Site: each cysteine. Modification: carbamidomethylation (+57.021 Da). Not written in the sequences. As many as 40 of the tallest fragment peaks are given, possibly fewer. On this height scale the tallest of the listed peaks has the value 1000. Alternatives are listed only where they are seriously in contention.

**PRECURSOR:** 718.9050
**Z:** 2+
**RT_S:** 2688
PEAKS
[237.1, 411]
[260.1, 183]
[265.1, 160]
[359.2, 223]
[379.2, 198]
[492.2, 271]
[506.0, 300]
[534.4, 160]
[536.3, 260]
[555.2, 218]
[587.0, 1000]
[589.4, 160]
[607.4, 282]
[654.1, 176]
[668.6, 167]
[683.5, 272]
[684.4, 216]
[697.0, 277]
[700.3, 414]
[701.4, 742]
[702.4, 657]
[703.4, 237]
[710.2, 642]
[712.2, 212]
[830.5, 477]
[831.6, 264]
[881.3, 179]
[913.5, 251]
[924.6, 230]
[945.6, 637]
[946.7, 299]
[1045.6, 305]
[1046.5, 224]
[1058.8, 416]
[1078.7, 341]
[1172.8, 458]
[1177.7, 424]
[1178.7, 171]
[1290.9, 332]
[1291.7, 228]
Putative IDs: {"TYNLDKTIEVLK": "99%"}
Modifications: none
Calculated monoisotopic mass: 1435.7922 Da
Mass error: +2.2 ppm
Backbone bonds with an ion: 8 of 11
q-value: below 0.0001
Protein: Methylmalonyl-CoA epimerase (H641_01898, U1FEA6)
Taxon: Cutibacterium granulosum
Precursor neutral mass: 1435.795 Da
Matched peaks: 237.1 a2, 260.1 y2, 265.1 b2, 359.2 y3, 379.2 b3, 492.2 b4, 587.0 y10^2+, 589.4 b5-18, 607.4 b5, 668.6 y11^2+, 710.2 precursor-18^2+, 830.5 y7, 831.6 y7 iso1, 945.6 y8, 946.7 y8 iso1, 1058.8 y9, 1078.7 b9, 1172.8 y10, 1177.7 b10, 1178.7 b10 iso1, 1290.9 b11, 1291.7 b11 iso1

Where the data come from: The specimen is from Cutibacterium granulosum DSM 20700. Enzyme used for proteolysis: trypsin. Measured on Orbitrap Fusion Lumos (CID). Fragment tolerance: 0.5 m/z.